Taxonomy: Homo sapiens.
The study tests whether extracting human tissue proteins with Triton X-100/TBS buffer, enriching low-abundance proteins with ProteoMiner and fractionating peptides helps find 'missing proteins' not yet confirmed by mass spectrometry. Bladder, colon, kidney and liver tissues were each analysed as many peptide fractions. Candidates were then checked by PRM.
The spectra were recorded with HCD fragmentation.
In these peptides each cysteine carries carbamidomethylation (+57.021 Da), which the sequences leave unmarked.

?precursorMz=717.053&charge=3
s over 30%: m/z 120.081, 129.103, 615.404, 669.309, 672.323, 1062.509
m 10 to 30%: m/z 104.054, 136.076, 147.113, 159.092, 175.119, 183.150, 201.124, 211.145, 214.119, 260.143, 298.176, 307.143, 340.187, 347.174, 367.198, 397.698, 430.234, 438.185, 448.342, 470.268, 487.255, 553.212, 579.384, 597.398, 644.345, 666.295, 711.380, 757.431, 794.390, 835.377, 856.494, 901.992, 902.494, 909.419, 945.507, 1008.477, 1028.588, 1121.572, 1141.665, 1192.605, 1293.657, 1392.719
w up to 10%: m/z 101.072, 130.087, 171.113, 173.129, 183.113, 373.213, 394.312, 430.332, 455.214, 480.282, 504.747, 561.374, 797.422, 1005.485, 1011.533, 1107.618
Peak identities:
mz,ion
147.113,y1 +K
307.143,y2 +C
438.185,y3 +M
553.212,y4 +D
666.295,y5 +I
794.390,y6 +K
397.698,y6^2+
909.419,y7 +D
455.214,y7^2+
504.747,y8^2+ +V
1121.572,y9 +L
1192.605,y10 +A
1293.657,y11 +T
1392.719,y12 +V
901.992,y16^2+
945.507,y17^2+ +S
260.143,b2 +KM
347.174,b3 +S
644.345,b6 +PLS
757.431,b7 +I
856.494,b8 +V
1028.588,b10 +TA
1141.665,b11 +L
129.103,y1-H2O
130.087,y1-NH3
470.268,b9-H2O^2+
711.380,prec-NH3^3+
298.176,internal-SPL
104.054,immonium M
902.494,y16^2+ isotope
Best match: KMSPLSIVTALVDKIDMCK
Confidence in the match: 0.99
Calculated monoisotopic mass: 2148.1357 Da | Bonds covered: 15 of 18 | Taxon: Homo sapiens